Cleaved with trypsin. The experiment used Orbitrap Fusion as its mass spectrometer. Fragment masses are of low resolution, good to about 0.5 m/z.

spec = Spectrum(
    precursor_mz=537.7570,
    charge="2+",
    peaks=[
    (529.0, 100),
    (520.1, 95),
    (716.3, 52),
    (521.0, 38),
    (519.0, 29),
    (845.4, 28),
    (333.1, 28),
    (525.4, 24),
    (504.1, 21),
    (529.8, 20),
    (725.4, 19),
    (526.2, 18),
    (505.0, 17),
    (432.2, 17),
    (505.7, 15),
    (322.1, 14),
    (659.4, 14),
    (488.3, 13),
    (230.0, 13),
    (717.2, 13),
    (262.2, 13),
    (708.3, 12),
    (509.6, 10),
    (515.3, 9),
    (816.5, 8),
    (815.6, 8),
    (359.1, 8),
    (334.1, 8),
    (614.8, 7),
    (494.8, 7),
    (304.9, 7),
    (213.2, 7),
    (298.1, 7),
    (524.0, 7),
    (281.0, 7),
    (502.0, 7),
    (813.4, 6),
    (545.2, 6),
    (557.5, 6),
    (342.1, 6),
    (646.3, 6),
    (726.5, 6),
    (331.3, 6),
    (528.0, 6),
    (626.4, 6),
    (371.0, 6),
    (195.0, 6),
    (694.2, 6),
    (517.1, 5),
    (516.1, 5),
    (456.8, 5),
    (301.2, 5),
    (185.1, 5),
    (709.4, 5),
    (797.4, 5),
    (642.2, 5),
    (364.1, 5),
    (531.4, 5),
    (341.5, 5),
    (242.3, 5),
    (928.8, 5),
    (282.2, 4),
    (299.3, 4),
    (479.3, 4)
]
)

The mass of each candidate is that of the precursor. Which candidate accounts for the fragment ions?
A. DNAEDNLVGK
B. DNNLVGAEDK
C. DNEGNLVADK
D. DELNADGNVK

Selected: C, DNEGNLVADK.

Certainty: firm, 99%
Fragment ions: 262.2 y2; 333.1 y3; 432.2 y4; 545.2 y5; 659.4 y6; 716.3 y7; 845.4 y8; 230.0 b2; 359.1 b3; 813.4 b8; 342.1 b3-NH3; 725.4 b7-NH3; 529.0 precursor-H2O 2+; 717.2 y7 iso1; 726.5 b7-NH3 iso1